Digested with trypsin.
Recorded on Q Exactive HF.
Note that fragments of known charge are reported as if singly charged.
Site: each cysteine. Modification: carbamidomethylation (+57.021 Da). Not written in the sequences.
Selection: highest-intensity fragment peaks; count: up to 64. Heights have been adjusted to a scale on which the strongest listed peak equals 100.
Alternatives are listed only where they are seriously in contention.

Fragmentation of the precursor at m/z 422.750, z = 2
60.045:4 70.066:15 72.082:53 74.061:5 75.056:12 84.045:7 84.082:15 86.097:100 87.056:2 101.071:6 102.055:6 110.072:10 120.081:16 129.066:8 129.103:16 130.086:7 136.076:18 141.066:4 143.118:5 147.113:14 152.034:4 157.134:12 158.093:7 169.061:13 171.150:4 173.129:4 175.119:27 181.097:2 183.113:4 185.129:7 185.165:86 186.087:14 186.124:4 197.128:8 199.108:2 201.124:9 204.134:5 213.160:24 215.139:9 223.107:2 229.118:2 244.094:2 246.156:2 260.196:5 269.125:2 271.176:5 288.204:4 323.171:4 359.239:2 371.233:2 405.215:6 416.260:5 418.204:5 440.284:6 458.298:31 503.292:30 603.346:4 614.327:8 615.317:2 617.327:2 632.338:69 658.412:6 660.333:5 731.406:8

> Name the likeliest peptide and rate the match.
LVESGALR (confidence 0.90)

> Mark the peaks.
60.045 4 S immonium
70.066 15 ?
72.082 53 V immonium
74.061 5 ?
75.056 12 ?
84.045 7 E-H2O immonium
84.082 15 ?
86.097 100 L/I immonium
87.056 2 ?
101.071 6 internal GA-CO
102.055 6 E immonium
110.072 10 ?
120.081 16 ?
129.066 8 internal GA
129.103 16 ?
130.086 7 ?
136.076 18 ?
141.066 4 ?
143.118 5 ?
147.113 14 ?
152.034 4 ?
157.134 12 internal AL-CO
158.093 7 y(1)-NH3
169.061 13 ?
171.150 4 ?
173.129 4 ?
175.119 27 y(1)
181.097 2 ?
183.113 4 ?
185.129 7 internal AL
185.165 86 a(2)
186.087 14 ?
186.124 4 ?
197.128 8 ?
199.108 2 ?
201.124 9 internal VE-CO
204.134 5 ?
213.160 24 b(2)
215.139 9 ?
223.107 2 ?
229.118 2 internal VE
244.094 2 ?
246.156 2 ?
260.196 5 ?
269.125 2 ?
271.176 5 y(2)-NH3
288.204 4 y(2)
323.171 4 ?
359.239 2 y(3)
371.233 2 ?
405.215 6 ?
416.260 5 y(4)
418.204 5 ?
440.284 6 ?
458.298 31 ?
503.292 30 y(5)
603.346 4 ?
614.327 8 y(6)-H2O
615.317 2 ?
617.327 2 ?
632.338 69 y(6)
658.412 6 ?
660.333 5 ?
731.406 8 y(7)

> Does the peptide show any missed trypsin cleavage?
Missed cleavages: none.

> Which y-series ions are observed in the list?
y1, y2, y3, y4, y5, y6 and y7.

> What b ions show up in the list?
b2.